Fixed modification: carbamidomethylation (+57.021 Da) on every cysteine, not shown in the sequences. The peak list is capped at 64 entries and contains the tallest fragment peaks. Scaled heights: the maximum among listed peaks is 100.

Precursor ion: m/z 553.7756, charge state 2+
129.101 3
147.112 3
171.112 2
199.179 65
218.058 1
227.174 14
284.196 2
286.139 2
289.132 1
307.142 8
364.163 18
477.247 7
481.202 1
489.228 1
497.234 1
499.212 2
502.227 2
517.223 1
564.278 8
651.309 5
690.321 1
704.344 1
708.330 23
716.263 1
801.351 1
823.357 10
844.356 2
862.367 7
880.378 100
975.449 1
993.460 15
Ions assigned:
| m/z | ion |
|---|---|
| 147.112 | y(1) |
| 307.142 | y(2) |
| 364.163 | y(3) |
| 477.247 | y(4) |
| 564.278 | y(5) |
| 651.309 | y(6) |
| 708.330 | y(7) |
| 823.357 | y(8) |
| 880.378 | y(9) |
| 993.460 | y(10) |
| 497.234 | y(10)^2 |
| 227.174 | b(2) |
| 284.196 | b(3) |
| 129.101 | y(1)-H2O |
| 289.132 | y(2)-H2O |
| 690.321 | y(7)-H2O |
| 862.367 | y(9)-H2O |
| 975.449 | y(10)-H2O |
| 199.179 | a(2) |
| 171.112 | int. LG |
| 218.058 | int. GC |
| 286.139 | int. LGD |
Best hit: LLGDGSSLGCK
Estimated confidence: 0.99
Mods: only the fixed ones
Calculated mass: 1105.5438 Da
Share of listed intensity explained: 96%
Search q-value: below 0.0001
Protein match: Glucose-1-phosphate thymidylyltransferase (Fjoh_0331, A5FN46)
Position in protein: 64-74
Taxon: Flavobacterium johnsoniae
Precursor neutral mass: 1105.537 Da

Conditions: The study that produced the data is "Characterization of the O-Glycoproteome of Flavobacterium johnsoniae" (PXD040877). Source organism: Flavobacterium johnsoniae UW101. Conditions of this sample: strain: UW101; material: soluble fraction; extract: SDS-PAGE gel bands, trypsin digest. Proteolytic enzyme: trypsin. Analysis was carried out on Orbitrap Fusion Lumos.